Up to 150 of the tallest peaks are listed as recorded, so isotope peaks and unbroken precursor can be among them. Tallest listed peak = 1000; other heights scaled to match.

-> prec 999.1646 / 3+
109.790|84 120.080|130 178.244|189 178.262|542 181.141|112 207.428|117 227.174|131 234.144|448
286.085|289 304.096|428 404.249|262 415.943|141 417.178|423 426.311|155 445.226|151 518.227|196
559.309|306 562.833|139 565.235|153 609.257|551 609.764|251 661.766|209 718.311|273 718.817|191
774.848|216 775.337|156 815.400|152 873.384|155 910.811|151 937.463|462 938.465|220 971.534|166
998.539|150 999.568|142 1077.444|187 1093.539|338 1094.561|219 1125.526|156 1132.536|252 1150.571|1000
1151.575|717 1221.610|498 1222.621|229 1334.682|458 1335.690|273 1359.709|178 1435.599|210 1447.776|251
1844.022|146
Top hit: [+42.0106]-NM[+15.9949]ITGTSQADC[+71.0371]AILIIAGGVGEFEAGISK
Match confidence: 40%
Next best: none found
Measured neutral mass: 2994.472 Da
Assigned peaks:
F immonium	120.080
internal IL	227.174
y2	234.144
b2-H2O	286.085
b2	304.096
y4	404.249
b3	417.178
b4	518.227
b8-H2O	873.384
y9	937.463
y9 isotope	938.465
b10	1077.444
y11	1093.539
y12	1150.571
y12 isotope	1151.575
y13	1221.610
y13 isotope	1222.621
y14	1334.682
y14 isotope	1335.690
b13	1435.599
y15	1447.776

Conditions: The sample: organism: Saccharomyces cerevisiae. Digestion of the proteins employed trypsin. Fragmentation type: HCD.